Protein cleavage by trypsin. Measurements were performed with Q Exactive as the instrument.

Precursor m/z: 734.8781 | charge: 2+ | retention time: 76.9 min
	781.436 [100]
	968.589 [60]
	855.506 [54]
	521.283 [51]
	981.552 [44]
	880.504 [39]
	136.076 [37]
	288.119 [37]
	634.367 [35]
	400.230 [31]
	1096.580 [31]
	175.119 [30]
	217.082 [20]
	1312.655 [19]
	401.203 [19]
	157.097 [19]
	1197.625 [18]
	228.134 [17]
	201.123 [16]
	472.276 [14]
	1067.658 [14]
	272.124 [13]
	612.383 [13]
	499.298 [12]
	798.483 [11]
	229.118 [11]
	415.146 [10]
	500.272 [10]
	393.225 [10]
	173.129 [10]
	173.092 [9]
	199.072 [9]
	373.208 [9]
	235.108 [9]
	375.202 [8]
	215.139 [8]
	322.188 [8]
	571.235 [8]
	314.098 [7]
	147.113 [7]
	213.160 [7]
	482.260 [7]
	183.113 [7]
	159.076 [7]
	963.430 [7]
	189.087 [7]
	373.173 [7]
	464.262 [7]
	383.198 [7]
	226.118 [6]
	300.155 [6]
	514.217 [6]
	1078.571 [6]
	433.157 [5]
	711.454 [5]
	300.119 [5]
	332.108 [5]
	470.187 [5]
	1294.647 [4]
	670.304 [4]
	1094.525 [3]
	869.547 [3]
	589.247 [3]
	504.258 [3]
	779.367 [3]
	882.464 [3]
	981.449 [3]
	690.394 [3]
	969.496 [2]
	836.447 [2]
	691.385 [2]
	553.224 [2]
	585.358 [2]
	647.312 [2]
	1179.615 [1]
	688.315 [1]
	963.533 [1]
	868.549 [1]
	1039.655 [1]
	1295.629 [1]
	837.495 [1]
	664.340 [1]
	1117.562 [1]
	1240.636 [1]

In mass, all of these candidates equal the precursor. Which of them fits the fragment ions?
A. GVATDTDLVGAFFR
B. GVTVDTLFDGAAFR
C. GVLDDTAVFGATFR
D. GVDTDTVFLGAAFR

GVDTDTVFLGAAFR, candidate D. Ion types: b and y; matched: 6 for A, 8 for B, 6 for C and 17 for D.

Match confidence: 99%
Assigned peaks: 175.12: y1; 322.19: y2; 393.23: y3; 464.26: y4; 521.28: y5; 634.37: y6; 781.44: y7; 880.50: y8; 981.55: y9; 1096.58: y10; 1197.63: y11; 1312.66: y12; 157.10: b2; 272.12: b3; 373.17: b4; 589.25: b6; 688.32: b7; 504.26: y5-NH3; 963.53: y9-H2O; 1078.57: y10-H2O; 1179.62: y11-H2O; 1295.63: y12-NH3; 470.19: b5-H2O; 571.24: b6-H2O; 670.30: b7-H2O; 173.13: internal TV-CO; 183.11: internal TV-H2O; 189.09: internal DT-CO; 199.07: internal DT-H2O; 201.12: internal TV; 217.08: internal DT; 314.10: internal DTD-H2O; 332.11: internal DTD; 433.16: internal DTDT